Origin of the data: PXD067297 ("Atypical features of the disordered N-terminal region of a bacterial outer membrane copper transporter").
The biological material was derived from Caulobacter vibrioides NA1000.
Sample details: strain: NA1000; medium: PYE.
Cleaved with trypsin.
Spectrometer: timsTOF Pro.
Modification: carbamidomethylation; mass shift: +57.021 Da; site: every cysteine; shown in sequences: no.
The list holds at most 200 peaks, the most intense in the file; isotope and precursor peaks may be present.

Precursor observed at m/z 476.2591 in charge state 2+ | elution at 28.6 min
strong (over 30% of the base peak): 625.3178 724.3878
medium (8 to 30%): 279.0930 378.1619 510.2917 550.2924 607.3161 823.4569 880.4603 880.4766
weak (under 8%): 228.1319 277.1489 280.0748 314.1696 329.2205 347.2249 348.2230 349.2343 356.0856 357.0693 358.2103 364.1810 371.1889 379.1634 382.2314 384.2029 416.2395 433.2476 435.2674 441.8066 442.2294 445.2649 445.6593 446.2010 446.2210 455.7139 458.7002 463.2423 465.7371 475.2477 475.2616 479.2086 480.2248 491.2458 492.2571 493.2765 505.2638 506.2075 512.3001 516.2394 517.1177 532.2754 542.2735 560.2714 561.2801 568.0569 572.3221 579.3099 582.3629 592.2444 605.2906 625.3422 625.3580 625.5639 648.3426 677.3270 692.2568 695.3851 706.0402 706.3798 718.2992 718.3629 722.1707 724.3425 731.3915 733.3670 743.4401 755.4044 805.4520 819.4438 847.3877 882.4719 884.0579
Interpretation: AGVVDYLSK (99%)
Mods: none
Monoisotopic mass: 950.5073 Da
Matched intensity: 52%
Cleavages seen: 6 of 8
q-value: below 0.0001
Protein: Two-component receiver protein SpdR (spdR, A0A0H3C6B9)
Order not shown by the fragments: L7-K9
What each peak is: 228.13: b3, 314.17: internal-VVD, 329.22: y3-H2O, 347.22: y3, 371.19: internal-GVVD, 442.23: b5, 491.25: internal-VDYL, 510.29: y4, 605.29: b6, 607.32: y5-H2O, 625.32: y5, 706.38: y6-H2O, 724.39: y6, 805.45: y7-H2O, 823.46: y7, 880.48: y8